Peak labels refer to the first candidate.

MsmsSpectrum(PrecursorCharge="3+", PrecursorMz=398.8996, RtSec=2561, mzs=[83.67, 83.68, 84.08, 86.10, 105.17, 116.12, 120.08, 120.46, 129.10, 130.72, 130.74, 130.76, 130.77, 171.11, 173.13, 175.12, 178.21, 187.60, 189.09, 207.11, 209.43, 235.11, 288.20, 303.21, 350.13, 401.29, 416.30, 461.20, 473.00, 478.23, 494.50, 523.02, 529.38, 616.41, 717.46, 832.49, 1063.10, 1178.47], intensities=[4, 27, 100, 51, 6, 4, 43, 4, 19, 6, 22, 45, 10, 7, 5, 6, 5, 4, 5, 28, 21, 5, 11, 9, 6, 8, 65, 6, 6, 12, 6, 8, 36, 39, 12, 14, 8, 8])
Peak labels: [(303.21, "y2 +RK"), (416.30, "y3 +I"), (529.38, "y4 +L"), (616.41, "y5 +S"), (717.46, "y6 +T"), (832.49, "y7 +D"), (478.23, "b4"), (129.10, "y1-18"), (461.20, "b4-17"), (189.09, "internal TS"), (207.11, "internal SF-28"), (235.11, "internal SF"), (350.13, "internal SFD"), (84.08, "K-17 immonium"), (86.10, "L/I immonium"), (120.08, "F immonium")]
Peptide: KSFDTSLIRK
Conf.: 99%
PTMs: none
Calculated monoisotopic mass: 1193.6768 Da
Error: +0.1 ppm
Source protein: Renin receptor (ATP6AP2, O75787)
Measured neutral mass: 1193.677 Da

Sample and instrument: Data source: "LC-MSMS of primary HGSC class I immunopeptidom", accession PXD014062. The sample was prepared from Homo sapiens. Conditions of this sample: material: ovarian tumor tissue; clinical group: high-grade serous ovarian carcinoma; extract: MHC class I immunoprecipitated peptides (W6/32). Enzyme field: none; sample not digested. The instrument in this experiment was Q Exactive HF.